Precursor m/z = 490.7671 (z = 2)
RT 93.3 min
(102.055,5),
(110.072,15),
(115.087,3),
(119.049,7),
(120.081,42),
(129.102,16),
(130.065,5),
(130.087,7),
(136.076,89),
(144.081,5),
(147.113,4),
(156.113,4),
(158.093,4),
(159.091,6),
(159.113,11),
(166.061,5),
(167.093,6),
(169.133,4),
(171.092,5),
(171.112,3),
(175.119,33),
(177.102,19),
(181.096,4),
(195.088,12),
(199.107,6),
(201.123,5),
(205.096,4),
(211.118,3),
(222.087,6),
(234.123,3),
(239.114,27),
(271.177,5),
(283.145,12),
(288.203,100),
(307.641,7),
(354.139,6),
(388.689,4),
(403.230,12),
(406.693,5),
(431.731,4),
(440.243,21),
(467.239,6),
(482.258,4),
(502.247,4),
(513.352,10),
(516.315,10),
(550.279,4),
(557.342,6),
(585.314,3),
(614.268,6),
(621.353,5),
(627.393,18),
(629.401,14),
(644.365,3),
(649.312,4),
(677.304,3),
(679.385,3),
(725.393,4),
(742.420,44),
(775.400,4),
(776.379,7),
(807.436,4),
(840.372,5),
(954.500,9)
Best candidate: THDNPLKR (confidence 98%)
Modified residues: none; Formula: C41H69N15O13; Calculated monoisotopic mass: 979.5199 Da; Precursor error: -0.3 ppm; Backbone bonds with an ion: 5 of 7; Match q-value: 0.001; Protein match: Sarcoplasmic/endoplasmic reticulum calcium ATPase 2 (Atp2a2, O55143); Taxon: Mus musculus; Neutral mass: 979.520 Da; Order not fixed by the main ion series: P5-K7
Ion assignments: Imm-H 110.07; y1-NH3 158.09; y1 175.12; a2 211.12; b2 239.11; b3 354.14; y7-NH3++ 431.73; y7++ 440.24; p-NH3++ 482.26; y4 513.35; y5 627.39; y6-NH3 725.39; y6 742.42

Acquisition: The sample was sourced from Mus musculus. The sample: genotype: wild type; material: heart; extract: integral membrane fraction (carbonate-extracted); time: adult. Proteolytic enzyme: trypsin.